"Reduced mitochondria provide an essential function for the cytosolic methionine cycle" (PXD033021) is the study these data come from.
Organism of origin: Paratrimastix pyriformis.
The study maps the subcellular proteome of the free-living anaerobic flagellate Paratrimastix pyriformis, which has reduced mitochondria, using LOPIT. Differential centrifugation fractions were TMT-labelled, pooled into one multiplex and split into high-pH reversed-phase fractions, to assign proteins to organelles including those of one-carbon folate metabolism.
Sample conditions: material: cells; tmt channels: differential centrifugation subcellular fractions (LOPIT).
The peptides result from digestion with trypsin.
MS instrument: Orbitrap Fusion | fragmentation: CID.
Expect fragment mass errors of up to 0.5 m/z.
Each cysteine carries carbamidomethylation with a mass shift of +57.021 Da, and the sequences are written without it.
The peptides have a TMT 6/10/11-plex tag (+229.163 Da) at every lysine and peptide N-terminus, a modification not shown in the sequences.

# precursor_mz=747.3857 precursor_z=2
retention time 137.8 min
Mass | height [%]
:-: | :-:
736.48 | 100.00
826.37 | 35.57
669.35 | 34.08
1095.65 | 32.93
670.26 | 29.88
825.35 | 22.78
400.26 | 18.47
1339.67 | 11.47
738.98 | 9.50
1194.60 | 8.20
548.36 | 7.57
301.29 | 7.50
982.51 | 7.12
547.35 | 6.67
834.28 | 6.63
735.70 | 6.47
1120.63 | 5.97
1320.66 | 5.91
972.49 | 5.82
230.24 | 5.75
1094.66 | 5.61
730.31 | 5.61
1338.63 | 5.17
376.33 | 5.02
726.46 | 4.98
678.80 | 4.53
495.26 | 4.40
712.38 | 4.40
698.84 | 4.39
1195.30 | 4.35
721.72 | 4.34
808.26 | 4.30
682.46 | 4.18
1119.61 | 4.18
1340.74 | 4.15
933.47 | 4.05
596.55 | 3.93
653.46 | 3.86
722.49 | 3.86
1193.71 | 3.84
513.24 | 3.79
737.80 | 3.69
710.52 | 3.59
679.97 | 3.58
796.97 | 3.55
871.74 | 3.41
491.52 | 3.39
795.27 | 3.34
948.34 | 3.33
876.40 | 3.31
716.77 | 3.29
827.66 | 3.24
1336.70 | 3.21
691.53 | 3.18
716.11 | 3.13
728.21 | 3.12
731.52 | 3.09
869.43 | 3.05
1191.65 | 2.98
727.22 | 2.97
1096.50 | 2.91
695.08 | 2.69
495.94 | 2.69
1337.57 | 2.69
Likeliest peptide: AVFYDFFAER 99%
Monoisotopic mass: 1492.7554 Da; Precursor error: +1.0 ppm; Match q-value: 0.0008; From protein: ThiF family protein (PAPYR_6469, A0ABQ8UKV1); Peptide ends: one end was not made by the enzyme; Stretches of unproven order: A8-R10
Interpreted peaks:
- y5, 669.35
- b5, 825.35
- b2, 400.26
- b1, 301.29
- b3, 547.35
- b6, 972.49
- a4, 682.46
- b7, 1119.61
- y9, 1193.71
- b4, 710.52